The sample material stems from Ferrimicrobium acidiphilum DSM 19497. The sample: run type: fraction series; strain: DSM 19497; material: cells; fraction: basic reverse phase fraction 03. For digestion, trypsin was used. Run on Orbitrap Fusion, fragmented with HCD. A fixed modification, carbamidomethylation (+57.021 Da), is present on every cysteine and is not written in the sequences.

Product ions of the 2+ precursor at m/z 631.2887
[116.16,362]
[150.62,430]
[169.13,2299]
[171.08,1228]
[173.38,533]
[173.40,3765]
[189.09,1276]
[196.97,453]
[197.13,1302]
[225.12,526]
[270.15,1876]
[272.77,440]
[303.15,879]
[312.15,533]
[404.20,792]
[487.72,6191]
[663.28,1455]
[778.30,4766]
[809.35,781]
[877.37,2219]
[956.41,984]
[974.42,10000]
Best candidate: STVPVDGSDTHF (confidence 99%)
Modified residues: none | Formula: C54H80N14O21 | Calculated monoisotopic mass: 1260.5622 Da | Precursor error: +0.5 ppm | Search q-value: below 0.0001 | Neutral mass: 1260.563 Da | Peptide ends: one end was not made by the enzyme
Identified fragments: internal-VP-CO = 169.13, b2-H2O = 171.08, b2 = 189.09, internal-VP = 197.13, b3-H2O = 270.15, y2 = 303.15, internal-PVD = 312.15, y3 = 404.20, y9^2 = 487.72, y6 = 663.28, y7 = 778.30, y8 = 877.37, y9-H2O = 956.41, y9 = 974.42